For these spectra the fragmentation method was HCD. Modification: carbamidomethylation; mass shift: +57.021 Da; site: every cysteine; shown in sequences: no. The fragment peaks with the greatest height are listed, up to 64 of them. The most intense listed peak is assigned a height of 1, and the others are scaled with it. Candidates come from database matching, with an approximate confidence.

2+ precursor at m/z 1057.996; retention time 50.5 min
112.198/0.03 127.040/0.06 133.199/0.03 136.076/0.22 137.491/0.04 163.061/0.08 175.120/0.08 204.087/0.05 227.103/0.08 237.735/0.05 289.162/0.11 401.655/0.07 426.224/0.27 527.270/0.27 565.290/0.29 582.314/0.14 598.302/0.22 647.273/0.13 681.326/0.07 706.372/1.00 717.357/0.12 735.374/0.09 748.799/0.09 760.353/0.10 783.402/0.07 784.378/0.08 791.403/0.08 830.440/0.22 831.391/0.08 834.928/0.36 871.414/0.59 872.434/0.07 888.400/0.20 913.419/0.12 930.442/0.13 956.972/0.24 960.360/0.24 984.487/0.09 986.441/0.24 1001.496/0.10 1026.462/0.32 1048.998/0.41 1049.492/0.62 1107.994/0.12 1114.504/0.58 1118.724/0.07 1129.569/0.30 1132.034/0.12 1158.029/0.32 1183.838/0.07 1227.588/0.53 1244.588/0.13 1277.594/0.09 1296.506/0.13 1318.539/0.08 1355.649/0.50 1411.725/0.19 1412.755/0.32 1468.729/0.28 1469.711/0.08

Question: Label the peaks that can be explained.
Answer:
175.120,y_1 +R
289.162,y_2 +N
426.224,y_3 +H
527.270,y_4 +T
598.302,y_5 +A
784.378,y_6 +W
871.414,y_7 +S
986.441,y_8 +D
1114.504,y_9 +Q
1227.588,y_10 +I
1355.649,y_11 +Q
1468.729,y_12 +L
791.403,y_13^2+ +L
834.928,y_14^2+ +S
956.972,y_16^2+ +ED
647.273,b_6
760.353,b_7 +L
888.400,b_8 +Q
1001.496,b_9 +I
1129.569,b_10 +Q
1244.588,b_11 +D
984.487,b_9-NH3
1048.998,precursor-H2O^2+
1049.492,precursor-NH3^2+

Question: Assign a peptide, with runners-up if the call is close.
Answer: AMEDSLLQIQDSWATHNR [almost certain, 99%]

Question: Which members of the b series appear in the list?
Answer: b6, b7, b8, b9, b10 and b11.

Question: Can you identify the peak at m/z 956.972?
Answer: The ion y_16^2+ accounts for m/z 956.972: the last 16 residues (EDSLLQIQDSWATHNR), charge 2+.